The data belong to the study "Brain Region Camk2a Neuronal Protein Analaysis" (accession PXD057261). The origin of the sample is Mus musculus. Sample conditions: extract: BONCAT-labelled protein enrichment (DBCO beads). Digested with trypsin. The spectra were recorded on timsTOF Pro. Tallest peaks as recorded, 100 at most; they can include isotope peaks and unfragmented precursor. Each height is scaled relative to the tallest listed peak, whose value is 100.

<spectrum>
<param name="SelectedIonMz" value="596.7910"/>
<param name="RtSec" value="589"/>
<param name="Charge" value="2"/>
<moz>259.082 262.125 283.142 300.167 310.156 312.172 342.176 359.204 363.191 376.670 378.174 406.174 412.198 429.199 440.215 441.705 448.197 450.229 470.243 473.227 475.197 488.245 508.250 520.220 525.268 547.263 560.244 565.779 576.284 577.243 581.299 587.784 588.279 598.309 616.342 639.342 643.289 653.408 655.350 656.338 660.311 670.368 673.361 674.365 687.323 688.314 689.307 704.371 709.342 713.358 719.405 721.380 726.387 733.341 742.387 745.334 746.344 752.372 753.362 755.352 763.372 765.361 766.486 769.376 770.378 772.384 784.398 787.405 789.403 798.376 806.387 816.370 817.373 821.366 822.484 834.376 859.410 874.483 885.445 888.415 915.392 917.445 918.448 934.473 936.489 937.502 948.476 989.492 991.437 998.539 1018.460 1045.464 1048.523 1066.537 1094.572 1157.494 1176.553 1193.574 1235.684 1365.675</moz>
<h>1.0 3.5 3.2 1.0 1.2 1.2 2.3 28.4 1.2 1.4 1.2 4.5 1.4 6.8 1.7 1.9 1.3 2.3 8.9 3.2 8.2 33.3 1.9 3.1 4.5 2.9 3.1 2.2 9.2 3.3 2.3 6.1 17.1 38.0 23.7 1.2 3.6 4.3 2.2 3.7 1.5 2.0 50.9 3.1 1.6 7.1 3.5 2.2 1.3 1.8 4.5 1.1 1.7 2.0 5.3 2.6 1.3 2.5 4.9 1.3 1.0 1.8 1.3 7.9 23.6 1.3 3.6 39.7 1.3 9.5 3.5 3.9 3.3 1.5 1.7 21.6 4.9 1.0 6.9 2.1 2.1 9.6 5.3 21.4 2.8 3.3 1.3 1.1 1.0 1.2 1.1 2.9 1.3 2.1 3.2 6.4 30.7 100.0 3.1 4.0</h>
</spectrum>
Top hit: (-18.01)-EFFNGKEPSR
Posterior probability: 70%
Could also be: other (prob. 30%)
Measured neutral mass: 1191.567 Da
Annotated peaks: 673.361 = y6, 787.405 = y7, 488.245 = y4, 359.204 = y3, 616.342 = y5, 770.378 = y7-NH3, 834.376 = b7, 934.473 = y8, 588.279 = parent-NH3²⁺, 917.445 = y8-NH3, 688.314 = b6-NH3, 587.784 = parent-H2O²⁺, 918.448 = y8-NH3 M+1, 406.174 = b3, 816.370 = b7-H2O, 656.338 = y6-NH3, 806.387 = a7, 817.373 = b7-H2O M+1, 577.243 = b5, 520.220 = b4, 674.365 = y6 M+1, 342.176 = y3-NH3, 655.350 = y6-H2O, 687.323 = b6-H2O, 1018.460 = b9, 300.167 = int. NGK